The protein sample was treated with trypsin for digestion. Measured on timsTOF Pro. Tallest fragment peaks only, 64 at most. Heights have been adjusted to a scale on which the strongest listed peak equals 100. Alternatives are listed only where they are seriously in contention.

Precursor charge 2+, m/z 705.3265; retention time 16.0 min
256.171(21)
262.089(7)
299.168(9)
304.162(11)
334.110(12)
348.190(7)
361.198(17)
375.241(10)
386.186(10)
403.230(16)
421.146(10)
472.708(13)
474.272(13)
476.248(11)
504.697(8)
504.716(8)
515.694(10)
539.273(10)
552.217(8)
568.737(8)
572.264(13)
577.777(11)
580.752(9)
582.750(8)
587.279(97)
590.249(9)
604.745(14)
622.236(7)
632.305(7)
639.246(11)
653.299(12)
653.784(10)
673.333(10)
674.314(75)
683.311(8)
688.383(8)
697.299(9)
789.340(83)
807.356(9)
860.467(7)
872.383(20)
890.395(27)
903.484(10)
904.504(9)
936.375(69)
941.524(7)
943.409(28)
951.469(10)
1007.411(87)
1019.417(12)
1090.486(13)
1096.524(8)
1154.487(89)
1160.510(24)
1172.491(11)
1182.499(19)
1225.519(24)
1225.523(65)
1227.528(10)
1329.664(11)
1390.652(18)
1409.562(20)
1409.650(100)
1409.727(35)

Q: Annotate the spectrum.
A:
mz,ion
304.162,y2 +ER
587.279,y5 +PGE
674.314,y6 +S
789.340,y7 +D
936.375,y8 +M(+15.99)
1007.411,y9 +A
1154.487,y10 +F
1225.519,y11 +A
474.272,b5
943.409,y9-CH4SO
1090.486,y10-CH4SO
568.737,y10-H2O++
604.745,y11-NH3++
334.110,AM(+15.99)D internal

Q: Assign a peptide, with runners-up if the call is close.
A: AIAFAM(+15.99)DSPGEER [near certain]

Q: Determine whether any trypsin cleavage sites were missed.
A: No.

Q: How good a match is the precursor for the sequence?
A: That is an error of +6.5 ppm, since the calculated m/z is 705.3219.

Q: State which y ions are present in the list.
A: y2, y5, y6, y7, y8, y9, y10 and y11.

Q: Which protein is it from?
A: Inner membrane complex sub-compartment protein 3 (PBANKA_1324300, A0A509ARY4), residues 125 to 137.